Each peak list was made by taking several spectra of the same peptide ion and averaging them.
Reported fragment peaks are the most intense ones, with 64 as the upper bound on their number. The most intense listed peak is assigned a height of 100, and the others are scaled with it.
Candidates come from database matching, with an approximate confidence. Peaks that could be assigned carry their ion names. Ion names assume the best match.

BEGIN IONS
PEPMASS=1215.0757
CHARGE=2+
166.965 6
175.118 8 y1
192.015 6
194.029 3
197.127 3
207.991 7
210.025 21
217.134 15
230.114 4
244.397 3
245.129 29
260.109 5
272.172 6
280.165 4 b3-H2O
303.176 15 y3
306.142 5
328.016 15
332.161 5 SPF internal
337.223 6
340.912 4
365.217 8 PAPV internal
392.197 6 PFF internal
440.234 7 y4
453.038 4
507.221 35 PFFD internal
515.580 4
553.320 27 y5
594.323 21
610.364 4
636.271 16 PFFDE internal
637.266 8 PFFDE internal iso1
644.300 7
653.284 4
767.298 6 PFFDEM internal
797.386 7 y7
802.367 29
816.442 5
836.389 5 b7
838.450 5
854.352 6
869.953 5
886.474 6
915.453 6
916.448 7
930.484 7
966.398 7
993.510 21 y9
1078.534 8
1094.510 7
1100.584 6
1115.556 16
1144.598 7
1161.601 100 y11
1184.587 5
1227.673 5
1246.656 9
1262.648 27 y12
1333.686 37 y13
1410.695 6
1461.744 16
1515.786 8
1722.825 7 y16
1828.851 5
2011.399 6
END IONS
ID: LSPFFDEMQ(deam)ATPAPVEDIHGAR (confidence 99%)
Calculated monoisotopic mass: 2428.1369 Da
Backbone bonds with an ion: 11 of 21
From protein: Aconitate hydratase A (acnA, P25516)
Protein positions: 642-663
Protein's organism: Escherichia coli
Residues whose order the peaks leave open: L1-D6, M8-Q9, P12-A13, P14-V15, E16-D17, G20-A21

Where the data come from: Origin (species): Escherichia coli. Fragmentation = HCD.